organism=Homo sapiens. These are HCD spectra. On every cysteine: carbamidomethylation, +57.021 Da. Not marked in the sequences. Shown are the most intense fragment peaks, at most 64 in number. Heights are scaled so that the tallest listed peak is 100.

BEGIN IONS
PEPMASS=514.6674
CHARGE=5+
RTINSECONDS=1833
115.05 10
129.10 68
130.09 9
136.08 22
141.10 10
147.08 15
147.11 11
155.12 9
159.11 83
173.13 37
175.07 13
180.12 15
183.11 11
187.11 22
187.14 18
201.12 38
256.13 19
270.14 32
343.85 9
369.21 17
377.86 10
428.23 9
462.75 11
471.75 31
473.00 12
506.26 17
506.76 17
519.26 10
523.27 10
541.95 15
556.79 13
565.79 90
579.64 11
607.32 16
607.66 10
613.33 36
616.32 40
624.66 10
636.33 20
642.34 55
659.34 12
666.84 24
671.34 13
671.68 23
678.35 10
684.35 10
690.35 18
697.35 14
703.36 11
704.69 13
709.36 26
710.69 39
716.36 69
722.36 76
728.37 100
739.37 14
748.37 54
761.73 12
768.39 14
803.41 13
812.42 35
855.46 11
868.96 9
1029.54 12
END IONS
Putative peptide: LSSVGGGSSTIKYTTTSSSSRKSYK (confident)
Calculated monoisotopic mass: 2568.3031 Da
Backbone bonds with an ion: 17 of 24
Measured neutral mass: 2568.301 Da
Order not shown by the fragments: L1-S2, S3-V4, S19-Y24
Assignments:
y1+	147.11
y7+	855.46
y7++	428.23
y8++	471.75
y9+	1029.54
y9+++	343.85
y10++	565.79
y11++	616.32
y12++	666.84
y13++	748.37
y14++	812.42
y14+++	541.95
y15++	868.96
y15+++	579.64
y16+++	613.33
y17+++	642.34
y18+++	671.34
y19+++	690.35
y20+++	709.36
y21+++	728.37
b2+	201.12
y1-H2O+	129.10
y1-NH3+	130.09
y2-NH3++	147.08
y8-H2O++	462.75
y9-H2O++	506.26
y9-NH3++	506.76
y10-H2O++	556.79
y11-H2O++	607.32
y13-H2O++	739.37
y14-H2O++	803.41
b2-H2O+	183.11
b3-H2O+	270.14
b4-H2O+	369.21
a2+	173.13
GG internal	115.05
SV-CO internal	159.11
SS internal	175.07
SV internal	187.11
Y immonium	136.08
y18+++ isotope	671.68